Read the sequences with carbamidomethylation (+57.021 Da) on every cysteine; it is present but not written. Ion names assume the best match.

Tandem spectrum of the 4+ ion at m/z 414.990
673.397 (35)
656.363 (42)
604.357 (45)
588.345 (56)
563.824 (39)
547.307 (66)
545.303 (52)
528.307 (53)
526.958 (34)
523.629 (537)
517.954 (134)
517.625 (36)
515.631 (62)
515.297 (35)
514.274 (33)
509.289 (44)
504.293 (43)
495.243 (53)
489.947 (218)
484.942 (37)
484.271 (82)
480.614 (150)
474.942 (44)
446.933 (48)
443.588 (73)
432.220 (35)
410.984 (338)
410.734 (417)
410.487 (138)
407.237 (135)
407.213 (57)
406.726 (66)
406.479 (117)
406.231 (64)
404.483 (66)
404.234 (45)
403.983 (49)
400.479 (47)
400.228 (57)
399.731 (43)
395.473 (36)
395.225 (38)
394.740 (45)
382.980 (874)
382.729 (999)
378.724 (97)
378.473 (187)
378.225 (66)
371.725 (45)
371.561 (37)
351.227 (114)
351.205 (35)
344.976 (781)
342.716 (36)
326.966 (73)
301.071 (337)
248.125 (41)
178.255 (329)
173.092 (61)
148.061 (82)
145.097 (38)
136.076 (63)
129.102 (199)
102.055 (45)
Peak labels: 148.061 -> y1; 432.220 -> y3; 545.303 -> y4; 673.397 -> y5; 443.588 -> y11^3; 173.092 -> b2; 400.228 -> b4; 514.274 -> b5; 656.363 -> y5-NH3; 528.307 -> y8-NH3^2; 563.824 -> y9-NH3^2; 604.357 -> b11-H2O^2; 145.097 -> a2; 410.487 -> p-H2O^4; 410.734 -> p-NH3^4; 102.055 -> E immonium; 410.984 -> p-NH3^4 13C
Leading candidate: ATRANASRRKLQRE, probability 99%
Modified residues: none
Calculated mass: 1655.9292 Da
Matched intensity: 19%
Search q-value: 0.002
Protein match: Myosin-10 (MYH10, P35580)
Protein positions: 1893-1906
Precursor neutral mass: 1655.931 Da
Residues the ladder does not order: A1-T2, A6-R9, Q12-R13

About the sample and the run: Biological source: Homo sapiens. Experimental condition: material: cell lysate affinity pull-down; extract: anti-HA pull-down. Digestion enzyme: Glu-C. Instrument: Orbitrap Fusion Lumos; fragmentation: HCD.